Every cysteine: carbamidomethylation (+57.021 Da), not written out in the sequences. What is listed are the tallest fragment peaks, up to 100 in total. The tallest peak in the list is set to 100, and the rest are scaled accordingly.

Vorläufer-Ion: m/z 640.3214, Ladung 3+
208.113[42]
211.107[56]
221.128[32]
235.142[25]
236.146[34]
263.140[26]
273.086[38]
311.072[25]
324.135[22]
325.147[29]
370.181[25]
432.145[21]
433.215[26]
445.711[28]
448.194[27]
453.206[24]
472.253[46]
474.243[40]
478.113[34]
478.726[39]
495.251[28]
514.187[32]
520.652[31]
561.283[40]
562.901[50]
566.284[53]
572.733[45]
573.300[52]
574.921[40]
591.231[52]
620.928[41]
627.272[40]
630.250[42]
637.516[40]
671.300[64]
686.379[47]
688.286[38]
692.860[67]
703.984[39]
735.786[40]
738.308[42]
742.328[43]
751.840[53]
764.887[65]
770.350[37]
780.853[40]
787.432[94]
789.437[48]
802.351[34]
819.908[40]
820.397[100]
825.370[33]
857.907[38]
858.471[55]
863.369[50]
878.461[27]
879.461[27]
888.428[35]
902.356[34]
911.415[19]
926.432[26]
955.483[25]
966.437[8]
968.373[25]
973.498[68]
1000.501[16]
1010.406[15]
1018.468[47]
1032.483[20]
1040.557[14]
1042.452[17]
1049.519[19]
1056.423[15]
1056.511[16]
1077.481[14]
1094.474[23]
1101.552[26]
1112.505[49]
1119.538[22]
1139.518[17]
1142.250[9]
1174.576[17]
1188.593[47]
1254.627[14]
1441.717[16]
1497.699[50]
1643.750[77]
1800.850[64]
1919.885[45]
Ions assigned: 235.142 a2; 263.140 b2; 472.253 y4; 573.300 y5; 686.379 y6; 692.860 y13++; 764.887 y15++; 787.432 y7; 819.908 y16-H2O++; 820.397 y16-NH3++; 858.471 y8; 955.483 y9-H2O; 973.498 y9; 1101.552 y10; 1188.593 y11
Best candidate: YVQSGPVSQDATLTSHTK (very high, 99%)
PTMs: none | Precursor mass error: -0.4 ppm | Matched intensity: 24% | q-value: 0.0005 | Precursor neutral mass: 1917.942 Da | Peptide ends: one end was not made by the enzyme | Residues the ladder does not order: Y1-V2, S4-G5, P6-V7, S15-K18

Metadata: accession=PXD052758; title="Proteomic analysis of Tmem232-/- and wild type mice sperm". Species sampled: Mus musculus. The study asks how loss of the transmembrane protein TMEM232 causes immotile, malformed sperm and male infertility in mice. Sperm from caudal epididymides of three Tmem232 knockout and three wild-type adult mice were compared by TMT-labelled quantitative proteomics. The sample: material: sperm from caudal epididymis; time: 8 weeks old; multiplexed genotypes: Tmem232 knockout and wild type. The digesting enzyme was trypsin. Data were collected on timsTOF Pro. Charge deconvolution was applied to those fragments whose charge was readable.